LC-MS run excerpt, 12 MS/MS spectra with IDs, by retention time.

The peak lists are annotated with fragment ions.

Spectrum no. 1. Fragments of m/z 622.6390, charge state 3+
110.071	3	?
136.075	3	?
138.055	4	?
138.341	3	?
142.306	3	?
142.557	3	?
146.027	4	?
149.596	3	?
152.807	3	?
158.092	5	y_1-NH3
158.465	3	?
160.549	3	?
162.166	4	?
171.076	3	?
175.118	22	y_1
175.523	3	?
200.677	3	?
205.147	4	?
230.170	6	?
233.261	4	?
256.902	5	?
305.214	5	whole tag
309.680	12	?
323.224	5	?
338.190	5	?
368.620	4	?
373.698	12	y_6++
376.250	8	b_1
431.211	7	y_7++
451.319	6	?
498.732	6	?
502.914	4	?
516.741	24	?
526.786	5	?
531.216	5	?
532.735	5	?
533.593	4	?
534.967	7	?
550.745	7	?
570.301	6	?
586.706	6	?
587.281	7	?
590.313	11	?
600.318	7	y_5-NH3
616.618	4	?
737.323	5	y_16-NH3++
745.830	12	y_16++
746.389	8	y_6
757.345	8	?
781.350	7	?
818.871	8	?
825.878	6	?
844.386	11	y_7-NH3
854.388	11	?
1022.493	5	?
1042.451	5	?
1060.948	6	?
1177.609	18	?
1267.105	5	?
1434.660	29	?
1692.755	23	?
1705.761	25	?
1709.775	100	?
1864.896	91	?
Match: [TMTpro]-AAGGGGGSGEDEAQSRR
P(correct): 90%
Matched intensity: 16% | Bonds covered: 4 of 16 | Measured neutral mass: 1864.895 Da

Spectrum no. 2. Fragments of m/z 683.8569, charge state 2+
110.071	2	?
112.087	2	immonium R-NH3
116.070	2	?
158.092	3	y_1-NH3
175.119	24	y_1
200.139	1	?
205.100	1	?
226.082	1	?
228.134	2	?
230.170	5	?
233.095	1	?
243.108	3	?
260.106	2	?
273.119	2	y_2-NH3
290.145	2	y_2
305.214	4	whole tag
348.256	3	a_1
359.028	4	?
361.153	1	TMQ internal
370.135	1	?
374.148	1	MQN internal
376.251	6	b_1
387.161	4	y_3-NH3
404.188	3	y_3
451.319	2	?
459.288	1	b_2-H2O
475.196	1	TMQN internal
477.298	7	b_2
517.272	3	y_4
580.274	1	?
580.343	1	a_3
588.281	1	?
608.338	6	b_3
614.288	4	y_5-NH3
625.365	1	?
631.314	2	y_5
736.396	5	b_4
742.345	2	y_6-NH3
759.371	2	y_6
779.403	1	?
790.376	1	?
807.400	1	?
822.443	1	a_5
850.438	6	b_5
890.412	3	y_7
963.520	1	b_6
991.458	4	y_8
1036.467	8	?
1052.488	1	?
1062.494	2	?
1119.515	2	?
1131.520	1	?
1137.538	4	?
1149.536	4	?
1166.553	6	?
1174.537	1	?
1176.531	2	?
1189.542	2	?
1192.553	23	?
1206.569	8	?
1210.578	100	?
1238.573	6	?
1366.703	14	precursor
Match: [TMTpro]-ATMQNLNDR
P(correct): 99%
Matched intensity: 37% | Bonds covered: 8 of 8 | Measured neutral mass: 1365.699 Da

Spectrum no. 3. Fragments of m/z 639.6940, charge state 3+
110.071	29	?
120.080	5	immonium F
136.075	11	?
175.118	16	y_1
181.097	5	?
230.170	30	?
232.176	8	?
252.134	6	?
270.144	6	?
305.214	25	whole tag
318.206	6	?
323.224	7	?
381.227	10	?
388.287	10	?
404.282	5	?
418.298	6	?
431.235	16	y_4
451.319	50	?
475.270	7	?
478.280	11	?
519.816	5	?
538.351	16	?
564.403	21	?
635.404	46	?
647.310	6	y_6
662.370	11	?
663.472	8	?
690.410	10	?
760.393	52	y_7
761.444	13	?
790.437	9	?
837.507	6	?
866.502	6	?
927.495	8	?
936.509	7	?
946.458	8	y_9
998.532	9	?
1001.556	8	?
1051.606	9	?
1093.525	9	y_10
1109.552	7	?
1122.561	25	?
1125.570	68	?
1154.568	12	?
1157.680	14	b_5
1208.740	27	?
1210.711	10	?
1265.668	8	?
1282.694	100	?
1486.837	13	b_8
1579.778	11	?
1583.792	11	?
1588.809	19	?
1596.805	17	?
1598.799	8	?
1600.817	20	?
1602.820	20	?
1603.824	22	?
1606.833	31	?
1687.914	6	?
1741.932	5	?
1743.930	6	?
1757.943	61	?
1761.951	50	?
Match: [TMTpro]-SK[TMTpro]FADLSEAANR
P(correct): 90%
Matched intensity: 15% | Bonds covered: 6 of 11 | Measured neutral mass: 1916.060 Da

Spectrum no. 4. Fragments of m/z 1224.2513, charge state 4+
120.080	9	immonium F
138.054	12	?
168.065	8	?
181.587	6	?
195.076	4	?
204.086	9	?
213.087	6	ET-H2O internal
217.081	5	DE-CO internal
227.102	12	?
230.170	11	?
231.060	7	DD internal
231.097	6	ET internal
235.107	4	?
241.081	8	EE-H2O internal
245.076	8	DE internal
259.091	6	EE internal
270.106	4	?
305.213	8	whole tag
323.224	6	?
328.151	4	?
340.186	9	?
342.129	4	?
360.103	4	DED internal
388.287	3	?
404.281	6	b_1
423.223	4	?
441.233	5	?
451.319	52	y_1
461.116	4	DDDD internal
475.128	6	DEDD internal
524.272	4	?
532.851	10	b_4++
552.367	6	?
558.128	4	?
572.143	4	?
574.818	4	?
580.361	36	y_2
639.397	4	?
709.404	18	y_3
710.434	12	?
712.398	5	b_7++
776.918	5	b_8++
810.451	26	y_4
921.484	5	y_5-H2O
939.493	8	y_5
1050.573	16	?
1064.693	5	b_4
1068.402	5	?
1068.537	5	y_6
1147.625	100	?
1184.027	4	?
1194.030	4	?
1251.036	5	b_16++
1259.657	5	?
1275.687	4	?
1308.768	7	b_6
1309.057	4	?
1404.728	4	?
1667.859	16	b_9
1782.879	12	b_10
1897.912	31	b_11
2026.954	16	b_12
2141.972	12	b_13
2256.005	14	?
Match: [TMTpro]-VK[TMTpro]LDEDDEDDDEDDEDDEDDDDDDFDEEETEEK[TMTpro]
P(correct): 99%
Matched intensity: 54% | Bonds covered: 17 of 32 | Measured neutral mass: 4892.976 Da

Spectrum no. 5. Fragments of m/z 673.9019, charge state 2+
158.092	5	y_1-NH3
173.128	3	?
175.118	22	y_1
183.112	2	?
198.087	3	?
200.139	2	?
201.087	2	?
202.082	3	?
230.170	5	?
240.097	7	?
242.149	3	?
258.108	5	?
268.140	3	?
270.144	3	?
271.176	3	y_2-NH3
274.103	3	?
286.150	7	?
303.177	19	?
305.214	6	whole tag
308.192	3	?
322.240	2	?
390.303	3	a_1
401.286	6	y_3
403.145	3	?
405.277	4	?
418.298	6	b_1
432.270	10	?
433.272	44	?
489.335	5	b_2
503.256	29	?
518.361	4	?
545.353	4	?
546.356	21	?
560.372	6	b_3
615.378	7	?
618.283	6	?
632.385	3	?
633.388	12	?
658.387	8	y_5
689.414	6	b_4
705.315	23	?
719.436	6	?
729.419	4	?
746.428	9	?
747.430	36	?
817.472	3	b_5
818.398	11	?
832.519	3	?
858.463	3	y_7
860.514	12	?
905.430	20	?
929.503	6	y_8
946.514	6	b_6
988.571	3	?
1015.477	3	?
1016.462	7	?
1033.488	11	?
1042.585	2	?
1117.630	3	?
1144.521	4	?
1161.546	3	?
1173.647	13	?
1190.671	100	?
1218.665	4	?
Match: [TMTpro]-LAAEQELIR
P(correct): 99%
Matched intensity: 16% | Bonds covered: 7 of 8 | Measured neutral mass: 1345.789 Da
Probably co-isolated: [TMTpro]-QISNLQQSISDAEQR, charge 3, m/z 674.36; its peaks: y_2 303.177, y_4 503.256, b_2 546.356, y_5 618.283, b_3 633.388, y_6 705.315, b_4 747.430, y_7 818.398, b_5 860.514, y_8 905.430, b_6 988.571, y_9 1033.488, y_10 1161.546

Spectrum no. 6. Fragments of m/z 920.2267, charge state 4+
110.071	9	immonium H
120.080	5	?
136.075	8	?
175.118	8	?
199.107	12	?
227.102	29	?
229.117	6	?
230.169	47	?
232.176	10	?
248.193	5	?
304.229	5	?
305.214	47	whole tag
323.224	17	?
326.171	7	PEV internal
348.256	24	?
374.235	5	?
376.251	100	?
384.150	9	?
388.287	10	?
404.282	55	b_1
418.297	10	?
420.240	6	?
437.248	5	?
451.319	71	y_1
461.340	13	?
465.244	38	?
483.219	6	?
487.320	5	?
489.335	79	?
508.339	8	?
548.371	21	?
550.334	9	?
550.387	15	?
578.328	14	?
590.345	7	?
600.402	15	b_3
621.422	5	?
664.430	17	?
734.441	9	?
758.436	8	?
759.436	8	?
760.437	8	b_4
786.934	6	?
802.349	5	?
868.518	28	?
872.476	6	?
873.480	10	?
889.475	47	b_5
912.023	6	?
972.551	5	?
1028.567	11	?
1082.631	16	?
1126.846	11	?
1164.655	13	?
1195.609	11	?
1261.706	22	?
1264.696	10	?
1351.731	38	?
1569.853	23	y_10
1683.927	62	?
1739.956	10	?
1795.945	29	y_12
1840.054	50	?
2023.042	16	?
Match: [TMTpro]-VPVC[Carbamidomethyl]EPEVELAEPEPEPELEHVREEK[TMTpro]
P(correct): 90%
Matched intensity: 25% | Bonds covered: 7 of 25 | Measured neutral mass: 3676.878 Da

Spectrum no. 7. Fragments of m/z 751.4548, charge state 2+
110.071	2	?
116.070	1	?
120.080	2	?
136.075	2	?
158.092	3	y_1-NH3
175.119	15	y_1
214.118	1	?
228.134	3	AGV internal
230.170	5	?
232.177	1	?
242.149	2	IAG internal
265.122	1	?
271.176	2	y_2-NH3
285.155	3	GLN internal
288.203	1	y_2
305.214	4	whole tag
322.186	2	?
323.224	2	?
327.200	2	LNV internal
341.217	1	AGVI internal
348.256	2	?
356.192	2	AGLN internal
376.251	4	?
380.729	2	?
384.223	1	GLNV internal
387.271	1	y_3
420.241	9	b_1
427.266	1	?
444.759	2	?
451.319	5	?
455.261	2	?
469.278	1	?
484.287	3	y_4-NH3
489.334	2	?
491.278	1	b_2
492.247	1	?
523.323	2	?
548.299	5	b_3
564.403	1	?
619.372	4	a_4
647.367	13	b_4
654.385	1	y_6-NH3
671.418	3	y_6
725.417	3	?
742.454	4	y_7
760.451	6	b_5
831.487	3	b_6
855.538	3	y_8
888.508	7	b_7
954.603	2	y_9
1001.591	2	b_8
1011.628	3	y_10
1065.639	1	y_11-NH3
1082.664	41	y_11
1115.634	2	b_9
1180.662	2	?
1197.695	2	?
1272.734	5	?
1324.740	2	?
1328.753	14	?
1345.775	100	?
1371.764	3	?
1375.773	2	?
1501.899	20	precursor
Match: [TMTpro]-DAGVIAGLNVLR
P(correct): 99%
Matched intensity: 49% | Bonds covered: 11 of 11 | Measured neutral mass: 1500.895 Da

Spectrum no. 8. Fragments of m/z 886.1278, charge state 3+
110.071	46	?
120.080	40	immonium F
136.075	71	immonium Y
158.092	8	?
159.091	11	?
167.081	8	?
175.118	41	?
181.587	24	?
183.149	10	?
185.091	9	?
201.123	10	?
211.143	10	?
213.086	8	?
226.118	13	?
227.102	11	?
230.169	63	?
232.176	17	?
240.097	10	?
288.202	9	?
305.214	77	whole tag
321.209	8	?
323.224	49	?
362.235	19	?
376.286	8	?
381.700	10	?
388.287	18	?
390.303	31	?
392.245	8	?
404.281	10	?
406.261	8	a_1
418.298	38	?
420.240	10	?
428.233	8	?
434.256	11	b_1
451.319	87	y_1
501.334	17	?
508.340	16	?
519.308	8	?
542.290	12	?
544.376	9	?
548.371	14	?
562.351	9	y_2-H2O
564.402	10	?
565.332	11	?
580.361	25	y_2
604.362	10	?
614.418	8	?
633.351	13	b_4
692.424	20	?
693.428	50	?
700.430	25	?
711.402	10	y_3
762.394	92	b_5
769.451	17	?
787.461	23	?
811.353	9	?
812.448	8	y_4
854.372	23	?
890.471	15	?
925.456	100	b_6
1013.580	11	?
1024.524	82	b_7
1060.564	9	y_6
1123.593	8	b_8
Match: [TMTpro]-EAGAEYVVESTGVFTTMEK[TMTpro]
P(correct): 99%
Matched intensity: 44% | Bonds covered: 11 of 18 | Measured neutral mass: 2655.362 Da

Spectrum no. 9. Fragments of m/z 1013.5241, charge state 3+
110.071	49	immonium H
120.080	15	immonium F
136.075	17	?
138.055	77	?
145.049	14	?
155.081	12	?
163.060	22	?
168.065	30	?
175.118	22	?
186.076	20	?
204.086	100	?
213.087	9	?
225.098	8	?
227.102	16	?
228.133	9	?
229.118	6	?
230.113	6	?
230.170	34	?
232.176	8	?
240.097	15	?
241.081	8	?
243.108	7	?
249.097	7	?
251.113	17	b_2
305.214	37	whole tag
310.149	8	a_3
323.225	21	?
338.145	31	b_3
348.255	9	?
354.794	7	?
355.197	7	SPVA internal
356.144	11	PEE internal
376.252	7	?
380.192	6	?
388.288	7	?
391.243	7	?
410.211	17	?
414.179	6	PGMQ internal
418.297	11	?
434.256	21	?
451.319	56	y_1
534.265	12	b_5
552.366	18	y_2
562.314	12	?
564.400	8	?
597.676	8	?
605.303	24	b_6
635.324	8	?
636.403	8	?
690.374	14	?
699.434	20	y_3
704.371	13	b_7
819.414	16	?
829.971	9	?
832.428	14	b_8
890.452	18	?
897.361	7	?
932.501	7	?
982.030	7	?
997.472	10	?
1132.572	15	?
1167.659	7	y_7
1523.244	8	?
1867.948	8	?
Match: [Acetyl]-AHSPVAVQVPGMQNNIADPEELFTK[TMTpro]
P(correct): 90%
Matched intensity: 32% | Bonds covered: 10 of 24 | Measured neutral mass: 3037.550 Da

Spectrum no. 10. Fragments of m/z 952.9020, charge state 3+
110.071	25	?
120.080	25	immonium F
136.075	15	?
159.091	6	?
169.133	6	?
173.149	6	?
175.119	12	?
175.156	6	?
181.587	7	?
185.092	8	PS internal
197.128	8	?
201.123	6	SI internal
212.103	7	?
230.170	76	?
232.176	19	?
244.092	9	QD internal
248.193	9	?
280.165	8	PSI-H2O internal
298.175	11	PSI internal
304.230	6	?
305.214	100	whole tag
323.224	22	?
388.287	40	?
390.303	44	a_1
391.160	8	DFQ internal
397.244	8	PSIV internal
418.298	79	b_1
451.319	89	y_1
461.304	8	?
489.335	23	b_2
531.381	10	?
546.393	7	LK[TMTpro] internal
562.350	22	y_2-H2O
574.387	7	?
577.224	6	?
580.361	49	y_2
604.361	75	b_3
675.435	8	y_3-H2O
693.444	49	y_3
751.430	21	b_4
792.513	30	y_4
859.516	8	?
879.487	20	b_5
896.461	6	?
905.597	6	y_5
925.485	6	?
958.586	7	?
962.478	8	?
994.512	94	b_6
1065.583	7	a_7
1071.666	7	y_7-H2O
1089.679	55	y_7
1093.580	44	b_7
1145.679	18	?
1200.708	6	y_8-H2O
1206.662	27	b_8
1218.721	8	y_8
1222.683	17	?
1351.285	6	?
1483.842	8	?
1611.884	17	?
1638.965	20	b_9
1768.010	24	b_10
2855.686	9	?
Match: [TMTpro]-IADFQDVLK[TMTpro]EPSIVLEK[TMTpro]
P(correct): 99%
Matched intensity: 71% | Bonds covered: 15 of 16 | Measured neutral mass: 2855.684 Da

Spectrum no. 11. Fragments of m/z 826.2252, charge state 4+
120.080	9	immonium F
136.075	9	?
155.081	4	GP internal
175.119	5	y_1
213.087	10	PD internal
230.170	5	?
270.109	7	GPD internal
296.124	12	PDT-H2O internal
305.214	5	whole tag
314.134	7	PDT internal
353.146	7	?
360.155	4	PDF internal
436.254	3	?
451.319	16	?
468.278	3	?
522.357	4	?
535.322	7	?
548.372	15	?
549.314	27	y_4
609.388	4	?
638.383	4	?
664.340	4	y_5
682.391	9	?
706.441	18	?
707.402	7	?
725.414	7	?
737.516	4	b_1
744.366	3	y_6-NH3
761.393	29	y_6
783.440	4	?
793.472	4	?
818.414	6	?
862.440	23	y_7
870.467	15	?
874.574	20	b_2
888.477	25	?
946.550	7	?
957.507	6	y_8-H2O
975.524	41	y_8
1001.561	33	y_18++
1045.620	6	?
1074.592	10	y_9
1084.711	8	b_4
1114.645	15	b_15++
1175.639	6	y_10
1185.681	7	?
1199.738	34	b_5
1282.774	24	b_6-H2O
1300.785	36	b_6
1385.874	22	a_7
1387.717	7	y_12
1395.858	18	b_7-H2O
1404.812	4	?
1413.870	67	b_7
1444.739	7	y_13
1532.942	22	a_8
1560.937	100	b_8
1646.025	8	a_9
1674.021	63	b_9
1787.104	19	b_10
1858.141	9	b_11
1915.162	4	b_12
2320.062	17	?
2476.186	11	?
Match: [TMTpro]-K[TMTpro]HPLDTLFLLAGPDTVLTPDFLNR
P(correct): 99%
Matched intensity: 76% | Bonds covered: 19 of 23 | Measured neutral mass: 3300.872 Da

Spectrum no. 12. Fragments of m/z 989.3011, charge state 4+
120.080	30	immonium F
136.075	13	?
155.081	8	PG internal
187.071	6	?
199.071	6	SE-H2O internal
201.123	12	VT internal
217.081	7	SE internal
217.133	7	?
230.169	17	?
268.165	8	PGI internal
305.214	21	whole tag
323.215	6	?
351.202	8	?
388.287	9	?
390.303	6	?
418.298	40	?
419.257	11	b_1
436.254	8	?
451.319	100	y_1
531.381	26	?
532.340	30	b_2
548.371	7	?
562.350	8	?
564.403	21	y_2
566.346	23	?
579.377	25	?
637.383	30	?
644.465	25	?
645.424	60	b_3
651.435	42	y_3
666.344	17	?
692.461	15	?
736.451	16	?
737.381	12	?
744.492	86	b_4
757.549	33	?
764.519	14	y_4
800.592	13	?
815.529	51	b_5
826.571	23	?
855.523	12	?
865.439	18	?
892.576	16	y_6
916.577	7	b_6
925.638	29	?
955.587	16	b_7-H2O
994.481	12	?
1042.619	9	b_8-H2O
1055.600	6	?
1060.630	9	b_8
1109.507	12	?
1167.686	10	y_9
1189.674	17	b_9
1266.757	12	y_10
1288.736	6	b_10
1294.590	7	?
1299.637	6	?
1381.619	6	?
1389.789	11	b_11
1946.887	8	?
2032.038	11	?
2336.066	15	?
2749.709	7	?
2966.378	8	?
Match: [TMTpro]-NILVATGSEVTPFPGITIDEDTIVSSTGALSLK[TMTpro]
P(correct): 99%
Matched intensity: 53% | Bonds covered: 17 of 32 | Measured neutral mass: 3953.175 Da

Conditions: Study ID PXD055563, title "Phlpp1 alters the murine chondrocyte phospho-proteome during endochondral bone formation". The sample was sourced from Mus musculus. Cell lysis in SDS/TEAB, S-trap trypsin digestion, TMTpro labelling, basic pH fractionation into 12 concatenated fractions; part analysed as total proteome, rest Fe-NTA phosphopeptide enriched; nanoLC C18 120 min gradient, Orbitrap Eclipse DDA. The sample: material: chondrocytes; extract: total protein (unenriched); fraction: 10. Cleaved with trypsin.